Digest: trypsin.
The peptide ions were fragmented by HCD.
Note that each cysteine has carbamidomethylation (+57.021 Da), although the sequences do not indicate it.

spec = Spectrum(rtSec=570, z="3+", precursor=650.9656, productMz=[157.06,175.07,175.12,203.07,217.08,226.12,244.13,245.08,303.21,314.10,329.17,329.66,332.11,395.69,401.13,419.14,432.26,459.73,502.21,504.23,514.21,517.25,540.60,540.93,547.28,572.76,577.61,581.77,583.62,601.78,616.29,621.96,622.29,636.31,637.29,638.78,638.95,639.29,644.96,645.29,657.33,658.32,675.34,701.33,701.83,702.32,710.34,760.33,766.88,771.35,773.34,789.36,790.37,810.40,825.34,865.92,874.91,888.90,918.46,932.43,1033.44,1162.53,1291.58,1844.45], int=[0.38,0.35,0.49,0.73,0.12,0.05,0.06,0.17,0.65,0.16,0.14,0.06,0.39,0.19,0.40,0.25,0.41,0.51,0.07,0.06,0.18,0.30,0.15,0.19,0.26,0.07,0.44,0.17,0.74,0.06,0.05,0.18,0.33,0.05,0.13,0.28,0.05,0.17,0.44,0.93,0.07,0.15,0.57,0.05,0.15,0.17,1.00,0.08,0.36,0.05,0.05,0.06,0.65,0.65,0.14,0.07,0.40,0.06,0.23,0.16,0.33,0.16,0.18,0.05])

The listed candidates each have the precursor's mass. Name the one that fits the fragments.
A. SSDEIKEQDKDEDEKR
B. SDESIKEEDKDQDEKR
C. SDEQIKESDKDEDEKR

(B)

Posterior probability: 0.90
Identified fragments:
710.34  y(11)^2
645.29  p-NH3^3
583.62  y(14)^3
203.07  b(2)
303.21  y(2)
790.37  y(6)
810.40  y(13)^2
675.34  y(5)
459.73  y(7)^2
175.12  y(1)
644.96  p-H2O^3
432.26  y(3)
874.91  y(14)^2
401.13  b(4)-H2O
332.11  b(3)
766.88  y(12)^2
175.07  a(2)
1033.44  b(9)
622.29  y(15)^3+i
517.25  y(8)^2
638.78  b(11)^2
547.28  y(4)
419.14  b(4)
918.46  y(7)
395.69  y(6)^2
540.93  y(13)^3+i
621.96  y(15)^3
514.21  b(5)-H2O
1291.58  y(10)
702.32  y(11)-NH3^2+i
581.77  y(9)^2
245.08  int(DE)
314.10  b(3)-H2O
932.43  y(15)^2
1162.53  y(9)
701.83  y(11)-NH3^2
540.60  y(13)^3
658.32  y(5)-NH3
329.17  y(5)-H2O^2
637.29  y(10)-H2O^2
217.08  int(ES)
760.33  b(13)^2
865.92  y(14)-H2O^2
502.21  int(KEED)
657.33  y(5)-H2O
789.36  b(7)
329.66  y(5)-NH3^2
244.13  int(DK)
888.90  b(15)^2
771.35  b(7)-H2O
773.34  y(6)-NH3
701.33  y(11)-H2O^2